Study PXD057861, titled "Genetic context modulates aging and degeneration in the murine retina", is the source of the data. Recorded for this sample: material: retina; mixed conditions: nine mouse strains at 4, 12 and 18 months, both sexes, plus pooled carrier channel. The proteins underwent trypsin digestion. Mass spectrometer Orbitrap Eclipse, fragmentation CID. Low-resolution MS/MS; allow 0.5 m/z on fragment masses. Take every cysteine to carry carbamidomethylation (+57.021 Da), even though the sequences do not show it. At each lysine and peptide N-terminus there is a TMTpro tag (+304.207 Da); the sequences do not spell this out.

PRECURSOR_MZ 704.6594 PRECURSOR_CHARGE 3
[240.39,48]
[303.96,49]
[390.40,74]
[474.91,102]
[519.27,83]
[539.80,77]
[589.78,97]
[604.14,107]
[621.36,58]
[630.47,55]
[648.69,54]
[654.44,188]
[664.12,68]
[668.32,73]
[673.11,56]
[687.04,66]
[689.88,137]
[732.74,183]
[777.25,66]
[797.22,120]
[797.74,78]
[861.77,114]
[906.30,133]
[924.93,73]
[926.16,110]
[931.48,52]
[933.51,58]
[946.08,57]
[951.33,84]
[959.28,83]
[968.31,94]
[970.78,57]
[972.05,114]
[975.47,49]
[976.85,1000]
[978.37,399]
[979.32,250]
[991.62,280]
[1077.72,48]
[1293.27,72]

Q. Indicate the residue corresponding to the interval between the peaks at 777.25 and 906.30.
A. The interval measures 129.05 and matches glutamate (E), residue mass 129.04.

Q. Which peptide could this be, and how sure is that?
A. RAGTEEEEEEEEQSR [99%]

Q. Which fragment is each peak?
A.
mz,ion
390.40,y3
474.91,b6^2
519.27,y4
604.14,b8^2
668.32,b9^2
732.74,b10^2
777.25,y6
797.22,b11^2
861.77,b12^2
906.30,y7
926.16,b13^2
931.48,b6-NH3
1077.72,b7

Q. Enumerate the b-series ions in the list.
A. b6, b7, b8, b9, b10, b11, b12 and b13.